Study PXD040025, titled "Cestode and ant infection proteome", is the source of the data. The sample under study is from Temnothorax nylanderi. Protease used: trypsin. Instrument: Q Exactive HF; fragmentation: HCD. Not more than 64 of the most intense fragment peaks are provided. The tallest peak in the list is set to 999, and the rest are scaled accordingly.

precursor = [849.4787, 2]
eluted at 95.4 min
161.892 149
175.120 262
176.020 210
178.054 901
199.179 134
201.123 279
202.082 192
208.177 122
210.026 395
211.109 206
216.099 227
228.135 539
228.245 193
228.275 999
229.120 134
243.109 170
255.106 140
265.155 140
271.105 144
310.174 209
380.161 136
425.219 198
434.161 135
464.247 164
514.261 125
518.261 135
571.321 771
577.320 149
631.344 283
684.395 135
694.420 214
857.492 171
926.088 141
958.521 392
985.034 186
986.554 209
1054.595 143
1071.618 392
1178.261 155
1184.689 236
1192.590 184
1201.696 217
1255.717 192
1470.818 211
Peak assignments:
  310.174 y2 +YK
  694.420 y6
  857.492 y7 +Y
  958.521 y8 +T
  1071.618 y9 +L
  1184.689 y10 +I
  1255.717 y11 +A
  1470.818 y13 +NT
  228.135 b2 +VQ
  514.261 b5 +NTA
  1054.595 y9-NH3
  211.109 b2-NH3
  425.219 b4-H2O
Best candidate: VQNTAILTYGTLIYK
Chance of being right: 0.99
Modified residues: none
Precursor mass error: +1.7 ppm
Intensity explained: 29%
Cleavages seen: 8 of 14